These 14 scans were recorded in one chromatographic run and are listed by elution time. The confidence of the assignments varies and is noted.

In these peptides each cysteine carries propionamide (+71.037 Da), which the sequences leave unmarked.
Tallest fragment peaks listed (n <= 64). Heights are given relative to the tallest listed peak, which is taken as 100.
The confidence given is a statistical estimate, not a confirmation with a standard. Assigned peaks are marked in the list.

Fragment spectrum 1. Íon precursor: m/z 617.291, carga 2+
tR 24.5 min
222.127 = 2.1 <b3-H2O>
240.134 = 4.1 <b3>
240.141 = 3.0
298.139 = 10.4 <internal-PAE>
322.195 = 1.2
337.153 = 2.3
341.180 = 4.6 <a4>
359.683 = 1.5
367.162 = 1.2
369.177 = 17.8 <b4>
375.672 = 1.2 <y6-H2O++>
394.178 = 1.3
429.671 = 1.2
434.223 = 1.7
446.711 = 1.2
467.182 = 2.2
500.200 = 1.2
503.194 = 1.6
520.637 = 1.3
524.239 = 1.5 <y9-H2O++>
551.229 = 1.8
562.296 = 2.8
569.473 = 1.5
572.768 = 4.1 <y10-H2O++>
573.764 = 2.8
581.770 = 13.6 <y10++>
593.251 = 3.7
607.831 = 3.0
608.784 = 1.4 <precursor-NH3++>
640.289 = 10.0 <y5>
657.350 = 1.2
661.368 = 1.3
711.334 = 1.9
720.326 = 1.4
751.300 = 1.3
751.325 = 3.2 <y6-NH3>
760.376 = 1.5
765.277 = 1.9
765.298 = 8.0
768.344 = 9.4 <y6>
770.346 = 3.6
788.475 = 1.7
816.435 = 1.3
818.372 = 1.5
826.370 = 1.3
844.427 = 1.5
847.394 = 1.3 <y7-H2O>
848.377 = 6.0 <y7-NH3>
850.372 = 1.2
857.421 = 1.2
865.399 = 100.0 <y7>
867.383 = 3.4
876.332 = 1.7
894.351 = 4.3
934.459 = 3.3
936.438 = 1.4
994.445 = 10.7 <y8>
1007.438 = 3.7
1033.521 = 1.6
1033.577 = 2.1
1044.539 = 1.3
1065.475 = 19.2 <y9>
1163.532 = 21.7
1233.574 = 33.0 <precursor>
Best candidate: APAEPQGCSFR
Confidence: 99%
Observed mass: 1232.567 Da

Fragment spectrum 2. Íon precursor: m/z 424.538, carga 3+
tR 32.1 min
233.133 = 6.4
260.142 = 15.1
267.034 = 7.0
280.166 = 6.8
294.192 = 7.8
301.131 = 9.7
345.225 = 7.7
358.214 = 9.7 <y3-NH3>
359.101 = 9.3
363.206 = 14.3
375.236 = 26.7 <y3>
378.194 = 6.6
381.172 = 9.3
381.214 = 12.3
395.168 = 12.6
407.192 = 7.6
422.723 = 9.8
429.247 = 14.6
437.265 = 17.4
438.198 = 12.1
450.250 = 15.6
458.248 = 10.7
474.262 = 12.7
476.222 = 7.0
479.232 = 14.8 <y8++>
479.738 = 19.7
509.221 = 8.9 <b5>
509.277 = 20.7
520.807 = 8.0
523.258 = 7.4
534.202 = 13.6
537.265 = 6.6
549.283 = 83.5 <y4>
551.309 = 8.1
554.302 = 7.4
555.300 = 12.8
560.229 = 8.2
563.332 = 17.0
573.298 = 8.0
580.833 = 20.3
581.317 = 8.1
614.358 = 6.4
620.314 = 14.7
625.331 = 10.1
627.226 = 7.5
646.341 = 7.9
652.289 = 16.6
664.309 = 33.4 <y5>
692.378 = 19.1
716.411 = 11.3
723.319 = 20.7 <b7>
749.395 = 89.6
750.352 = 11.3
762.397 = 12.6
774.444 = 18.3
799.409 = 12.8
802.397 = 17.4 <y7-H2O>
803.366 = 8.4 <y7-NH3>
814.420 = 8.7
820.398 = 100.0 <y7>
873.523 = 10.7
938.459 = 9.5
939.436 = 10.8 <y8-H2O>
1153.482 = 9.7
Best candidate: AGWHGVDCSIR
Confidence: 99%
Observed mass: 1270.592 Da

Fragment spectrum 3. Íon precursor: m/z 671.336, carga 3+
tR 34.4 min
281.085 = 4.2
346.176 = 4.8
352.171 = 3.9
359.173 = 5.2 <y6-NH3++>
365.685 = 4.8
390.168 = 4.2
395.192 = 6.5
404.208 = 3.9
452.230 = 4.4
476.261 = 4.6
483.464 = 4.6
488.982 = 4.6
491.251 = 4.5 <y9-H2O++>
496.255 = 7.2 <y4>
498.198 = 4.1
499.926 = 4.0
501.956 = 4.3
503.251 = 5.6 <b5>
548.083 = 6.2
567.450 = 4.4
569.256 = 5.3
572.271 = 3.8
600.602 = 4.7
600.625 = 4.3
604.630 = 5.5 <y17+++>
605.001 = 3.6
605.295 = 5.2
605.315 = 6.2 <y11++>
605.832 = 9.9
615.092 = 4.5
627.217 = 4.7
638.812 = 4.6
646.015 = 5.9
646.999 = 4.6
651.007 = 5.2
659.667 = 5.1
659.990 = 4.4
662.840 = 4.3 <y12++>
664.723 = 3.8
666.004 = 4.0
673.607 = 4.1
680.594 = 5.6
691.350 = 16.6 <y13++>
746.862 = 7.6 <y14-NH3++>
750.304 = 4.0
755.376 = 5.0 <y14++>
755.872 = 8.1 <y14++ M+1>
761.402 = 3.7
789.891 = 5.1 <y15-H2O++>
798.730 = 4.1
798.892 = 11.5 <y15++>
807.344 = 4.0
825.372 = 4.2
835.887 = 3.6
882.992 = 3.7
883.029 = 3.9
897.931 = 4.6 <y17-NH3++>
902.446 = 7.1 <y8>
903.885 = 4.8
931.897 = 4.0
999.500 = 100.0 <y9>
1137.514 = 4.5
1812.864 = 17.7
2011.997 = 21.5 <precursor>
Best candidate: SLSQSQGDPLPPAHTGTYR
Confidence: 90%
Observed mass: 2010.986 Da

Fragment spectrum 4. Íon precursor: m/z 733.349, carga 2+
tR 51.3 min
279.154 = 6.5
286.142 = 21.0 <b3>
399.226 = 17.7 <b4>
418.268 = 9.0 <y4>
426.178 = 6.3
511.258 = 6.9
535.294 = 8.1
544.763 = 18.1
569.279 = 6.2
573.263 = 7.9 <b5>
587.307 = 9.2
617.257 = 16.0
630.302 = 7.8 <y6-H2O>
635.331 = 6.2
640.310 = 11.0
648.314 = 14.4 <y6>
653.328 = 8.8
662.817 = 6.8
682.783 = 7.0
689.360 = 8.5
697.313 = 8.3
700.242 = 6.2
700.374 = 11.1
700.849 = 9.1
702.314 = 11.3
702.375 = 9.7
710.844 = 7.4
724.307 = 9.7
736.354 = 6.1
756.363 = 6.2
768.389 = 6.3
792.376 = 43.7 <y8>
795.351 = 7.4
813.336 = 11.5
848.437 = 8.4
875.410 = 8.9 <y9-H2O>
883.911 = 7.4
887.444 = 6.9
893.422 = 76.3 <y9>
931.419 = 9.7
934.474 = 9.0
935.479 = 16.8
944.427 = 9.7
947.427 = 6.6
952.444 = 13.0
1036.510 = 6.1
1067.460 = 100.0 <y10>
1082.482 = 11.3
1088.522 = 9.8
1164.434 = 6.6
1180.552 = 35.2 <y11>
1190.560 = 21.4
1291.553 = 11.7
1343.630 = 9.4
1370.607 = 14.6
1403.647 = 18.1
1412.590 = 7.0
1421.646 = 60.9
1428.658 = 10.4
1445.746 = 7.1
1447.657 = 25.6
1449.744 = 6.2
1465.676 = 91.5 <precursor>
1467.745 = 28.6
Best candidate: DGLLCTGSDDLSAK
Confidence: 90%
Observed mass: 1464.683 Da

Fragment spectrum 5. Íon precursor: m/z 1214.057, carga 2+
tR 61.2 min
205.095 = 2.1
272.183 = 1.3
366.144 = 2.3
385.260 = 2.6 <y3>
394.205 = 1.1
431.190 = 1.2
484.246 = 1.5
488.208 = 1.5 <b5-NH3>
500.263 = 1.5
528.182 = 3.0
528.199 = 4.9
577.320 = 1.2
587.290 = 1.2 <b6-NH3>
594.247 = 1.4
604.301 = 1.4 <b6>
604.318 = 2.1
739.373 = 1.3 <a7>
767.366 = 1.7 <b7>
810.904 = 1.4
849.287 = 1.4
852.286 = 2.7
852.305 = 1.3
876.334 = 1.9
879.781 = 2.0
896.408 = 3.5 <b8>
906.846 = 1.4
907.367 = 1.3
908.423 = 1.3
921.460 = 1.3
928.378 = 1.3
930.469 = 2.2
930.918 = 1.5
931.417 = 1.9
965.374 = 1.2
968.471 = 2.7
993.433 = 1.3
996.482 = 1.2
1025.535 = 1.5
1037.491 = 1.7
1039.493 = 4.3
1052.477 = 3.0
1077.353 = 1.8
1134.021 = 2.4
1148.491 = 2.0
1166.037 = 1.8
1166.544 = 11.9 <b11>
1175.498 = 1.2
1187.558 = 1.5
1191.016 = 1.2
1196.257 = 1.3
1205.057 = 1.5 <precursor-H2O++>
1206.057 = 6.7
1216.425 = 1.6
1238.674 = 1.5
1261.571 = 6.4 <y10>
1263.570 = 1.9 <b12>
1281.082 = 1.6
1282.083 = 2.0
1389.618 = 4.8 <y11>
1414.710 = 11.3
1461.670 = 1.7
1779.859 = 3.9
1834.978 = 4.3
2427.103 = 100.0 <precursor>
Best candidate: VGQGYVYEAAQPEQDEYDIPR
Confidence: 90%
Observed mass: 2426.099 Da

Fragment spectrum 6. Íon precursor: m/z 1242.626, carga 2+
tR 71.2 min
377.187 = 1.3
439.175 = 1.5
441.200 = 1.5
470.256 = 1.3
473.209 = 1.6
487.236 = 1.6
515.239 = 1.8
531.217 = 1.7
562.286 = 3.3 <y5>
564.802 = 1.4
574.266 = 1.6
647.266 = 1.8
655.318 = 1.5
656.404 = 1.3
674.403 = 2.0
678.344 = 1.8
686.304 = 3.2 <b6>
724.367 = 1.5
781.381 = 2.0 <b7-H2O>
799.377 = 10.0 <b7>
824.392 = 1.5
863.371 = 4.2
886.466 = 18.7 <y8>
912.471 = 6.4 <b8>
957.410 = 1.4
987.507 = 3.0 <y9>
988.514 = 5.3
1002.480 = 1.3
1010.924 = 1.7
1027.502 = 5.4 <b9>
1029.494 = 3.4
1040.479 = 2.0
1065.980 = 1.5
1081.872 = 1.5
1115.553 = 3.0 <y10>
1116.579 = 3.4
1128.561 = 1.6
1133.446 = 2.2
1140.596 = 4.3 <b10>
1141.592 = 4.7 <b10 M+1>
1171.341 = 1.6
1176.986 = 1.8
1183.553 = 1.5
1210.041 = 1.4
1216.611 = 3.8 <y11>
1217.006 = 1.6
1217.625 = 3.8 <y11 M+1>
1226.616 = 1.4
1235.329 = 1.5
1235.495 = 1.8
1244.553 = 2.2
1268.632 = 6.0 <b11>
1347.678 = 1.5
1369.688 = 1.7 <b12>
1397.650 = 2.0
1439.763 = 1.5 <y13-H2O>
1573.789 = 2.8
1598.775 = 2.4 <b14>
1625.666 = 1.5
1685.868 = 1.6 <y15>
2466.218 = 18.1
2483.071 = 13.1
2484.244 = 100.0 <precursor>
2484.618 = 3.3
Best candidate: VQEEAEILDIQTQTPLNDQATK
Confidence: 90%
Observed mass: 2483.237 Da

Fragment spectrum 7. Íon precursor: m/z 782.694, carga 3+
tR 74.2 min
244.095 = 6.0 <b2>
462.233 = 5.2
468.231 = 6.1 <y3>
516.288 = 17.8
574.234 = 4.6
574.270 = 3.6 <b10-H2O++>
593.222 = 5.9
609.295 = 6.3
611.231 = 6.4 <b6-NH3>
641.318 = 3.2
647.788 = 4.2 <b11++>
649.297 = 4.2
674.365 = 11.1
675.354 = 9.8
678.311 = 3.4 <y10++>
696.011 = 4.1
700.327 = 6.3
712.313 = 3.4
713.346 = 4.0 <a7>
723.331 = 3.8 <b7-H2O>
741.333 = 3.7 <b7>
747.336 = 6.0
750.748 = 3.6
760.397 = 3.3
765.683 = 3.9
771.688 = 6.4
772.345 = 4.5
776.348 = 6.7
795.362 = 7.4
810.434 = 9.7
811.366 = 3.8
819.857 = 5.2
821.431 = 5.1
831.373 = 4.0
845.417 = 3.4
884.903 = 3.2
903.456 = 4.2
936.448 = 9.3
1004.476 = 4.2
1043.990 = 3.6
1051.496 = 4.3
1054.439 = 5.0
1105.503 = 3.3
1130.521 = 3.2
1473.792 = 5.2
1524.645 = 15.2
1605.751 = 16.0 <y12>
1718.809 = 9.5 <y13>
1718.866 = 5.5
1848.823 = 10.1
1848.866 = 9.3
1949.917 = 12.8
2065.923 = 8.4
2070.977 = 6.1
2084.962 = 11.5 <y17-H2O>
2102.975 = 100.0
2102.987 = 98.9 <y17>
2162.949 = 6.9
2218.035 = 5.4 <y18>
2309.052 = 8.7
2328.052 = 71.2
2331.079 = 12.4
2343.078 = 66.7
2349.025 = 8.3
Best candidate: QDPGTELLHCENEDLICFK
Confidence: 90%
Observed mass: 2345.060 Da

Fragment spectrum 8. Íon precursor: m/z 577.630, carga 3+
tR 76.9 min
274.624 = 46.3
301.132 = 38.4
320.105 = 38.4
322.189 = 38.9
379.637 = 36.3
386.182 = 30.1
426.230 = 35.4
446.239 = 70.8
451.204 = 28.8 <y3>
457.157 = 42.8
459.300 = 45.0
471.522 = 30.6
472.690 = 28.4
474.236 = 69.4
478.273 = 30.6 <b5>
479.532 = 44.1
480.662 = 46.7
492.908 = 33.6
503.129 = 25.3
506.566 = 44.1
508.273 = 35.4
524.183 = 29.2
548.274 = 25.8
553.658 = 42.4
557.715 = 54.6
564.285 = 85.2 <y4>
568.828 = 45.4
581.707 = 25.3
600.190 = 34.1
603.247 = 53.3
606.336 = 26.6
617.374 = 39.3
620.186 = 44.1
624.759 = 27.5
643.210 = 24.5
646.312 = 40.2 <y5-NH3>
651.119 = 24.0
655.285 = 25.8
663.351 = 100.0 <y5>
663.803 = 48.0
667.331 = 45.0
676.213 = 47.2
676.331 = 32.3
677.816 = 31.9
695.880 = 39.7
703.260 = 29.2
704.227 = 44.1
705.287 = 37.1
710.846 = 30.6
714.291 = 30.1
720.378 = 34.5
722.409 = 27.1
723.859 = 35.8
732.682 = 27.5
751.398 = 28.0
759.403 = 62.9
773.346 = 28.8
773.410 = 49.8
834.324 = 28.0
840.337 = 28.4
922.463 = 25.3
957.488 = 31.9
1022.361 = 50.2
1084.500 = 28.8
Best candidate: GVAHLWQEFVLEM[+15.9949]R
Confidence: 90%
Observed mass: 1729.868 Da

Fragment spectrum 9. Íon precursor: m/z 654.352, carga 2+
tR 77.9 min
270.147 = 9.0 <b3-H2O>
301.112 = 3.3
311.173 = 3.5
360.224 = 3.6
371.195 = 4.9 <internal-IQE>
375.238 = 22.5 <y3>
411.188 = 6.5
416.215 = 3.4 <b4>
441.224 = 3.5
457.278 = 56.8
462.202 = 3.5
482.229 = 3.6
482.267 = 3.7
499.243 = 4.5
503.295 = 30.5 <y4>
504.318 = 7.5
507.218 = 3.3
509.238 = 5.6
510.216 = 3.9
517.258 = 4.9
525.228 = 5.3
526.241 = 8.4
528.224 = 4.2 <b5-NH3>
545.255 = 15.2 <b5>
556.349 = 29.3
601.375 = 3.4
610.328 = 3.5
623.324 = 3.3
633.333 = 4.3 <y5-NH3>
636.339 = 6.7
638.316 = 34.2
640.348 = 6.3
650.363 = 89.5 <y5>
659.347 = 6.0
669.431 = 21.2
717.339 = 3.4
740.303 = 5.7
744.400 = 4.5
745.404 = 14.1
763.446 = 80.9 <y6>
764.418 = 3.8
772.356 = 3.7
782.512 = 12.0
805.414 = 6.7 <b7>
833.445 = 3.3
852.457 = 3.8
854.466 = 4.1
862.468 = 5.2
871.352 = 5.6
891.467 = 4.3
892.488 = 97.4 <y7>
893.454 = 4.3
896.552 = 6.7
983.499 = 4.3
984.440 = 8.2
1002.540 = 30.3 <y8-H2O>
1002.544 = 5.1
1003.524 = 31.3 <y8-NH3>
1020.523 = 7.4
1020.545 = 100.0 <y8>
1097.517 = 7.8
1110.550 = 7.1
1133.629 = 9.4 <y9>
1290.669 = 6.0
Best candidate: SSIQELFQSIR
Confidence: 99%
Observed mass: 1306.689 Da

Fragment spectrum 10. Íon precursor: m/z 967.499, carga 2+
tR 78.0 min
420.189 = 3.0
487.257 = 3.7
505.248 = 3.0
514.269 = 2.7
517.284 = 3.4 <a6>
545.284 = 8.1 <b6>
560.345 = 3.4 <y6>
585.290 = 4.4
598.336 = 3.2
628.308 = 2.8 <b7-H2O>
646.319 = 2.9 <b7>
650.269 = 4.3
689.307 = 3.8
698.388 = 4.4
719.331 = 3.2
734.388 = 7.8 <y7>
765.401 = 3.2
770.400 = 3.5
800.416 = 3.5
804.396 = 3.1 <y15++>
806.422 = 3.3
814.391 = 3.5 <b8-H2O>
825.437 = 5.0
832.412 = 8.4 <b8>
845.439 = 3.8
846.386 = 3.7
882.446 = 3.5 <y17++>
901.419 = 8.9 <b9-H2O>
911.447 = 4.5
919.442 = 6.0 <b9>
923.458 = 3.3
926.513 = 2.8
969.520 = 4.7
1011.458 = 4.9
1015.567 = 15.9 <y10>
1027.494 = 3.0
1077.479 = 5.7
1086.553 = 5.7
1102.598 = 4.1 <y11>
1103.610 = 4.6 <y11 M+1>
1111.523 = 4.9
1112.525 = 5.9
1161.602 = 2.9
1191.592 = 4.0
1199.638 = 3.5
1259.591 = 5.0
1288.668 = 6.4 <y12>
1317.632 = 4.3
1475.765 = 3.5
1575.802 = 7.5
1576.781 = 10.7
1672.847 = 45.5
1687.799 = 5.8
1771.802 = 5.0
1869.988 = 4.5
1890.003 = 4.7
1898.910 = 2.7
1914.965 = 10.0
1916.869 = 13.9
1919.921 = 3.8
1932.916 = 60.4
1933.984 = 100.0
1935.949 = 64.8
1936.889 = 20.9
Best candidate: IGVGAM[+15.9949]TWSPLACGIVSGK
Confidence: 90%
Observed mass: 1932.983 Da

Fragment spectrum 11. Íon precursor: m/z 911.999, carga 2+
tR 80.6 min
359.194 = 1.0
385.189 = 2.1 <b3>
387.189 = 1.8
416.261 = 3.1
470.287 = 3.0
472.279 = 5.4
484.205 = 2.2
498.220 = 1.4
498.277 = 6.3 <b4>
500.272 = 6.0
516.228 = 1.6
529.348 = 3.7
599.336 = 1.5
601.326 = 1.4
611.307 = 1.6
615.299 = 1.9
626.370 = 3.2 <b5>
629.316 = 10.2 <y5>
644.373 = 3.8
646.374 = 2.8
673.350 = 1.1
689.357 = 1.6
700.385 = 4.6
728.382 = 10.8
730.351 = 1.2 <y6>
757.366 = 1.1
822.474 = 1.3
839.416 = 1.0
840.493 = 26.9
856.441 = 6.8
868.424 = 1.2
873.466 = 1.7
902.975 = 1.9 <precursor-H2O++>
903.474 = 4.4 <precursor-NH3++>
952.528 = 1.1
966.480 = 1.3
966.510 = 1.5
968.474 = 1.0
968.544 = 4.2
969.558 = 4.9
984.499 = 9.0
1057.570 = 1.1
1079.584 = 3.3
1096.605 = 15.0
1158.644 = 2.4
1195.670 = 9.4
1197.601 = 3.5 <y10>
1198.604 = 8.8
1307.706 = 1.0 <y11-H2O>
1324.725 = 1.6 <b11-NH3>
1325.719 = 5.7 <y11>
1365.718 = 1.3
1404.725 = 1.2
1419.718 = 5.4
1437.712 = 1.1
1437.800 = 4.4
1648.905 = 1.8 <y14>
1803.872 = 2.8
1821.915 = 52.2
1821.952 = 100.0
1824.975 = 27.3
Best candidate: CPLLKPWALTFSYGR
Confidence: 90%
Observed mass: 1821.983 Da

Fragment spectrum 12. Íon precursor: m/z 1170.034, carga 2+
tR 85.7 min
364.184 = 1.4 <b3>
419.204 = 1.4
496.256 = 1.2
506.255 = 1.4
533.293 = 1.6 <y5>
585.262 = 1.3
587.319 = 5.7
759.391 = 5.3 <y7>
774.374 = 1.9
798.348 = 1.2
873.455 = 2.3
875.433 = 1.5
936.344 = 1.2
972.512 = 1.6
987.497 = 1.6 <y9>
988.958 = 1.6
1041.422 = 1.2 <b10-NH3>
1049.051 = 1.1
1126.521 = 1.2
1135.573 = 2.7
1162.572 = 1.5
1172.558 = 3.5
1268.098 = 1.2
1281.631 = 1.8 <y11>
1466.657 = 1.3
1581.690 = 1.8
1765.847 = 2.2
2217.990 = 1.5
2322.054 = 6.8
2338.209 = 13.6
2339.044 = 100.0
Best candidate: YSLYGSGNSEFFLDPESGELK
Confidence: 90%
Observed mass: 2338.053 Da

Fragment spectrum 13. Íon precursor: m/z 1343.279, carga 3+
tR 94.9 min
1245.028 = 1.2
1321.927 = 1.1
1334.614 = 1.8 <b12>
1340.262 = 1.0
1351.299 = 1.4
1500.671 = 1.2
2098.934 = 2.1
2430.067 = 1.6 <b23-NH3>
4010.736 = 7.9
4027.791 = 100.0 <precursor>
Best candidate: M[+15.9949]AAISESNINLCGSHCGVSIGEDGPSQM[+15.9949]ALEDLAMFR
Confidence: 20%
Close rivals: MAAISESNINLCGSHCGVSIGEDGPSQM[+15.9949]ALEDLAM[+15.9949]FR (20%); M[+15.9949]AAISESNINLCGSHCGVSIGEDGPSQMALEDLAM[+15.9949]FR (20%)
These differ only in where the modification sits.
Observed mass: 4026.815 Da

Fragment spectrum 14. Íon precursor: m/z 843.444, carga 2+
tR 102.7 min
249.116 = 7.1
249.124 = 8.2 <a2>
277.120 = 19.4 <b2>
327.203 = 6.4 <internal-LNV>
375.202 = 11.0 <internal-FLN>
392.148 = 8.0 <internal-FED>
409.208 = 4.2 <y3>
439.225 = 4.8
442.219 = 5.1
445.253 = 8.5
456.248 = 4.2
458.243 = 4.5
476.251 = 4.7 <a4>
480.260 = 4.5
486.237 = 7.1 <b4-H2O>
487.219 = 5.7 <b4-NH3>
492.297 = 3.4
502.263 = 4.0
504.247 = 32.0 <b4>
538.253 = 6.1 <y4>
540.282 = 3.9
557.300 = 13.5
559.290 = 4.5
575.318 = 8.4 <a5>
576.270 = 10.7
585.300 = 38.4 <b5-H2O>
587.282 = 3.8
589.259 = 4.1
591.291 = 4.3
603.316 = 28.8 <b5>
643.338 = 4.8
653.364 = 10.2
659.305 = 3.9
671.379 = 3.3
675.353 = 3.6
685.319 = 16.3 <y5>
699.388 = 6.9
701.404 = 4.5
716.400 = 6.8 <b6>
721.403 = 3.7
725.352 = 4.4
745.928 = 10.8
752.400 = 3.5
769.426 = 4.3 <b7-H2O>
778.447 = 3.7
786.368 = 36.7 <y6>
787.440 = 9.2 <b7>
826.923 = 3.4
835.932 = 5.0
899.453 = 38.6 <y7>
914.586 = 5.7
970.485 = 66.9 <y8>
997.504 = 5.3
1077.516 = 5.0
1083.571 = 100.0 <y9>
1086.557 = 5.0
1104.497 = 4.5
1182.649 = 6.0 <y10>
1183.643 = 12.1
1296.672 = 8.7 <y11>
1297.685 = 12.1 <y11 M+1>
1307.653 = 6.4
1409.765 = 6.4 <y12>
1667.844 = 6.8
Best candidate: EFLNVLALTFEDFK
Confidence: 99%
Observed mass: 1684.873 Da

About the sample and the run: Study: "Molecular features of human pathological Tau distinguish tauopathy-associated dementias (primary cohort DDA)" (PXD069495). The sample was prepared from Homo sapiens. Experimental condition: material: cerebral cortex; clinical group: chronic traumatic encephalopathy; extract: sarkosyl-insoluble fraction. The enzyme used for digestion was trypsin. Acquisition instrument: timsTOF Pro.